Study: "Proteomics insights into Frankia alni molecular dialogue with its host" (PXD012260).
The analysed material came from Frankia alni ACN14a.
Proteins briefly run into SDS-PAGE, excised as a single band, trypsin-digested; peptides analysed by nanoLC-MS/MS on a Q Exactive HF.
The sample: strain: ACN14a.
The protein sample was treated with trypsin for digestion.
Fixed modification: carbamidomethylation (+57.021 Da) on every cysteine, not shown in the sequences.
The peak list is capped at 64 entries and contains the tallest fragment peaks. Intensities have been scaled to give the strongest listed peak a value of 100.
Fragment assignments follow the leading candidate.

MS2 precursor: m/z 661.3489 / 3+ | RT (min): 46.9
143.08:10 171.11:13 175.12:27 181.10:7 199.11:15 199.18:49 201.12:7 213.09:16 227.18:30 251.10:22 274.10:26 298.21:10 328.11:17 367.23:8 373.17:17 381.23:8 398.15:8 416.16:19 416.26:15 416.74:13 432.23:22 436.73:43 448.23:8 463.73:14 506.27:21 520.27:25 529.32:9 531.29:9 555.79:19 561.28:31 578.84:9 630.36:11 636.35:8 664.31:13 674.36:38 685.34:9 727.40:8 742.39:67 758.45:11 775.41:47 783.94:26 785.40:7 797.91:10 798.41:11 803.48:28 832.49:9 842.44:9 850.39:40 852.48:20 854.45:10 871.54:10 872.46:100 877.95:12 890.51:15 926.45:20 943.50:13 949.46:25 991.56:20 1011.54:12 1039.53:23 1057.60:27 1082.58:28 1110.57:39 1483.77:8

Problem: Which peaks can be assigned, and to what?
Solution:
175.12  y1
432.23  y3
561.28  y4
674.36  y5
775.41  y6
872.46  y7
436.73  y7 2+
943.50  y8
727.40  y13 2+
783.94  y14 2+
852.48  y15 2+
416.16  b3
685.34  b5
926.45  b8
463.73  b8 2+
1039.53  b9
520.27  b9 2+
1110.57  b10
555.79  b10 2+
854.45  y7-H2O
398.15  b3-H2O
251.10  a2
1011.54  a9
1082.58  a10
171.11  internal-GL
181.10  internal-PT-H2O
199.11  internal-PT

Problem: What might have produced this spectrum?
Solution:
* DYHLRPSGLAPTIEAWR [0.99]
Apparently also in the isolation window: LLAAEPDDVGELKVDVAAR (3+, m/z 661.03): b2 227.18, b3 298.21, y4 416.26, y5 531.29, y6 630.36, y7 758.45, y10 1057.60, y14 1483.77